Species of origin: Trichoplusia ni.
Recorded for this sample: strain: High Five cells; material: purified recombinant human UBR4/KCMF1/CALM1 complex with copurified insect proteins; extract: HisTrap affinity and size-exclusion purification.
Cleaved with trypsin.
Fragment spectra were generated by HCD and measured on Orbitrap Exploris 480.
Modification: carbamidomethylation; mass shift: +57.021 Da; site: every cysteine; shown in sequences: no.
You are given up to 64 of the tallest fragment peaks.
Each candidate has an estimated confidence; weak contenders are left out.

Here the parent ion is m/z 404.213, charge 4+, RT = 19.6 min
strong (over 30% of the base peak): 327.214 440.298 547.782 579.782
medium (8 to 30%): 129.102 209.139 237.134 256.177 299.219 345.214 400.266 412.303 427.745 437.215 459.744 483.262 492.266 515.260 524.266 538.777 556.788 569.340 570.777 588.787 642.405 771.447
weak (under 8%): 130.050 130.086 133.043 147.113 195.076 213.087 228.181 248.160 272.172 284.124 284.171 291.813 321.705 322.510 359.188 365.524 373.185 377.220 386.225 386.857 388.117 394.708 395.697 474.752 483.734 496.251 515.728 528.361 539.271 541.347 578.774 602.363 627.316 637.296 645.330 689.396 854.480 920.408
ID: HVPHHHQPADLPTK - 0.90
Chemical formula: C72H108N24O19
Calculated mass: 1612.8223 Da
Share of listed intensity explained: 14%
Bonds covered: 7 of 13
Protein: Ankyrin repeat domain-containing protein 17 isoform X1 (LOC113496677, A0A7E5VUF2)
Species: Trichoplusia ni
Stretches of unproven order: H1-V2, P3-H6, P8-D10
Assigned peaks: y1-H2O at 129.102; b2 at 237.134; b7²⁺ at 437.215; y3 at 345.214; a2 at 209.139; y1 at 147.113; y2 at 248.160; y1-NH3 at 130.086; b6²⁺ at 373.185; b7³⁺ at 291.813; b10²⁺ at 578.774